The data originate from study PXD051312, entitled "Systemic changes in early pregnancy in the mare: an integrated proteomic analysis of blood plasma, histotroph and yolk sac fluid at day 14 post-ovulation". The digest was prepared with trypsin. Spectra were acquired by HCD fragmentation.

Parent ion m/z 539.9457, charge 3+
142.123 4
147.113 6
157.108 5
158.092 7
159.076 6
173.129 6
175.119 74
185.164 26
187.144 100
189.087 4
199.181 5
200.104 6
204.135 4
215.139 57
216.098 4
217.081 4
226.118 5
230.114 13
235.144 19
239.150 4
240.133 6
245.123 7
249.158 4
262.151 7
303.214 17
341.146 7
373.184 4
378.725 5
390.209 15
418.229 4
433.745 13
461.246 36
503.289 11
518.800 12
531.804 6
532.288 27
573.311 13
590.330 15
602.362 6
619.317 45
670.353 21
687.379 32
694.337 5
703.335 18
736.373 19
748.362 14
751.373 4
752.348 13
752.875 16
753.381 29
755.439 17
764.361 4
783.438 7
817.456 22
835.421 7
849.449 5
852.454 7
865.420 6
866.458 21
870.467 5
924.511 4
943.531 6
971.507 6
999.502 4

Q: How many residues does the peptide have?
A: The peptide is 15 residues long.

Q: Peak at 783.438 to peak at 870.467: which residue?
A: Gap: 87.029 | Match: serine (S) | Residue mass: 87.032

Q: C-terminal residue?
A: R (arginine).

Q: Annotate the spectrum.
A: y1-18 157.108, y1-17 158.092, y1 175.119, a2 185.164, internal SAA 230.114, y2-17 245.123, y2 262.151, y3-17 373.184, y3 390.209, y4 461.246, y5 532.288, y6 619.317, b6 670.353, y13-18(2+) 694.337, y13(2+) 703.335, y7 748.362, y14(2+) 752.875, y14(2+) iso1 753.381, a7 755.439, b7 783.438, b8-18 852.454, b8 870.467, b9 999.502

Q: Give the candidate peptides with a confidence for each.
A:
- IVERDGLSESAAQSR (confident, 99%)

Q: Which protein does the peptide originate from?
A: Bifunctional coenzyme A synthase (COASY, F6VW73), residues 500 to 514.

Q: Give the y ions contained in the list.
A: y1, y2, y3, y4, y5, y6, y7, y13 and y14.

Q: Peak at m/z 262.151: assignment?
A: What appears at m/z 262.151 is y2, namely the last 2 residues (SR), charge 1+.

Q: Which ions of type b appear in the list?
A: b6, b7, b8 and b9.